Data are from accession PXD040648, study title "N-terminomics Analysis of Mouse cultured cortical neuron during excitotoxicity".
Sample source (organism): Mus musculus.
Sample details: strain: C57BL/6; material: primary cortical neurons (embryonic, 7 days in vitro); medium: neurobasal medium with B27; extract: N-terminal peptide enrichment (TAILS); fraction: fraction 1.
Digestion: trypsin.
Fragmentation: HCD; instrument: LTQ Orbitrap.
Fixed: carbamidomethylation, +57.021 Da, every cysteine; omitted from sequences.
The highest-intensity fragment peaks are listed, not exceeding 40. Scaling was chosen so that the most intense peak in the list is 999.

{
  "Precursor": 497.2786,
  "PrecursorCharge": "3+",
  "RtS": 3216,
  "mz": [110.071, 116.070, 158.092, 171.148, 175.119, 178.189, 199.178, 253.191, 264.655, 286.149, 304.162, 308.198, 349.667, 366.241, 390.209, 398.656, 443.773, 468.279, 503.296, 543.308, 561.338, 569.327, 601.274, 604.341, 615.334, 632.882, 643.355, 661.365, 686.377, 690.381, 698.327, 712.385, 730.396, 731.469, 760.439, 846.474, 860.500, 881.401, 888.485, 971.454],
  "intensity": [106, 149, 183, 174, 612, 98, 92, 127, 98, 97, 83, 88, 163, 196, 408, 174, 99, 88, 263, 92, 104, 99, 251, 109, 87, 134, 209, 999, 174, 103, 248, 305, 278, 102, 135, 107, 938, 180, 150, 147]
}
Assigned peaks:
a1 116.070
y1-NH3 158.092
y1 175.119
b4(2+) 264.655
y2-NH3 286.149
y3 390.209
y4 503.296
y5 604.341
y6-H2O 643.355
y6 661.365
b6-H2O 712.385
b6 730.396
y7 760.439
Proposed sequence: (+28.03)-DIK(+28.03)DTTVGTLSQR (prob. 0.90)
Modifications: dimethylation on the N-terminus and dimethylation on K3
Molecular formula: C63H112N18O23
Backbone bonds with an ion: 7 of 12
From protein: 26S proteasome non-ATPase regulatory subunit 7 (Psmd7, P26516)
Protein's organism: Mus musculus
Neutral mass: 1488.814 Da